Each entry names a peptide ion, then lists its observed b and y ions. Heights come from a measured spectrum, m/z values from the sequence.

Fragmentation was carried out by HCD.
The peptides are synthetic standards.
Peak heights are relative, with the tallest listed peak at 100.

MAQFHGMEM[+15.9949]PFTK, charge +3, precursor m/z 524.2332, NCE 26
1093.480 2.0 <y9>; 1079.411 2.0 <b9>; 956.422 11.0 <y8>; 768.360 3.0 <y6>; 720.326 100.0 <y12^2+>; 684.807 22.0 <y11^2+>
639.317 3.0 <y5>; 620.778 15.0 <y10^2+>; 547.244 13.0 <y9^2+>; 492.282 11.0 <y4>; 331.143 2.0 <b3>; 248.160 3.0 <y2>
203.085 11.0 <b2>; 147.113 5.0 <y1>

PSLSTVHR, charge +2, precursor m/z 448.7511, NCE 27
799.442 100.0 <y7>; 722.383 2.7 <b7>; 712.410 71.6 <y6>; 599.326 82.4 <y5>; 512.294 23.0 <y4>; 411.246 9.5 <y3>
400.225 13.5 <y7^2+>; 385.208 5.4 <b4>; 356.709 8.1 <y6^2+>; 312.178 8.1 <y2>; 298.176 9.5 <b3>; 185.092 44.6 <b2>
175.119 20.3 <y1>

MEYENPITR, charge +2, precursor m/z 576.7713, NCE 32
1021.495 27.0 <y8>; 892.452 100.0 <y7>; 729.389 38.0 <y6>; 600.346 47.0 <y5>; 553.196 2.0 <b4>; 486.303 47.0 <y4>
446.730 1.0 <y7^2+>; 424.154 8.0 <b3>; 389.251 2.0 <y3>; 276.167 7.0 <y2>; 261.090 52.0 <b2>; 243.655 2.0 <y4^2+>
175.119 9.0 <y1>

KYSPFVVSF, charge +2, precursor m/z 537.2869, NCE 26
908.488 29.0 <b8>; 821.456 89.0 <b7>; 722.387 65.0 <b6>; 695.376 5.0 <y6>; 623.319 12.0 <b5>; 454.747 9.0 <b8^2+>
411.231 8.0 <b7^2+>; 379.198 7.0 <b3>; 361.697 7.0 <b6^2+>; 352.187 11.0 <y3>; 292.166 2.0 <b2>; 253.118 100.0 <y2>
166.086 52.0 <y1>

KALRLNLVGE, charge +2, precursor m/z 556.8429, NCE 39
984.584 36.0 <y9>; 965.625 10.0 <b9>; 913.547 23.0 <y8>; 908.604 24.0 <b8>; 809.536 100.0 <b7>; 800.462 6.0 <y7>
696.452 82.0 <b6>; 582.409 16.0 <b5>; 469.325 18.0 <b4>; 454.806 9.0 <b8^2+>; 405.271 64.0 <b7^2+>; 348.729 54.0 <b6^2+>
313.223 3.0 <b3>; 304.150 10.0 <y3>; 291.708 4.0 <b5^2+>; 205.082 93.0 <y2>; 200.139 13.0 <b2>; 148.060 64.0 <y1>

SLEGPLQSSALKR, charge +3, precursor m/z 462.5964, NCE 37
1056.616 1.0 <y10>; 999.595 3.0 <y9>; 902.542 26.0 <y8>; 789.458 73.0 <y7>; 661.399 100.0 <y6>; 597.324 1.0 <b6>
593.333 2.0 <y11^2+>; 574.367 28.0 <y5>; 528.812 9.0 <y10^2+>; 500.301 13.0 <y9^2+>; 487.335 13.0 <y4>; 484.240 1.0 <b5>
451.775 4.0 <y8^2+>; 416.298 9.0 <y3>; 395.233 3.0 <y7^2+>; 331.203 4.0 <y6^2+>; 330.166 2.0 <b3>; 303.214 9.0 <y2>
287.687 2.0 <y5^2+>; 244.171 1.0 <y4^2+>; 201.123 30.0 <b2>; 175.119 37.0 <y1>

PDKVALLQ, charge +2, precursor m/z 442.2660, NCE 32
786.472 5.0 <y7>; 737.456 9.0 <b7>; 671.445 3.0 <y6>; 624.372 33.0 <b6>; 511.287 16.0 <b5>; 440.250 11.0 <b4>
341.182 19.0 <b3>; 312.689 5.0 <b6^2+>; 260.160 22.0 <y2>; 213.087 6.0 <b2>; 147.076 100.0 <y1>

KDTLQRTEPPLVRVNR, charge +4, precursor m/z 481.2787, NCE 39
853.537 1.0 <y7>; 598.671 100.0 <y15^3+>; 590.844 12.0 <y10^2+>; 560.329 54.0 <y14^3+>; 544.331 1.0 <y4>; 540.320 3.0 <y9^2+>
535.285 2.0 <b9^2+>; 526.646 8.0 <y13^3+>; 488.951 6.0 <y12^3+>; 486.759 2.0 <b8^2+>; 475.798 85.0 <y8^2+>; 446.265 3.0 <y11^3+>
427.272 10.0 <y7^2+>; 388.230 7.0 <y3>; 322.204 2.0 <y5^2+>; 289.162 2.0 <y2>; 244.129 2.0 <b2>; 215.138 3.0 <y5^3+>
175.119 19.0 <y1>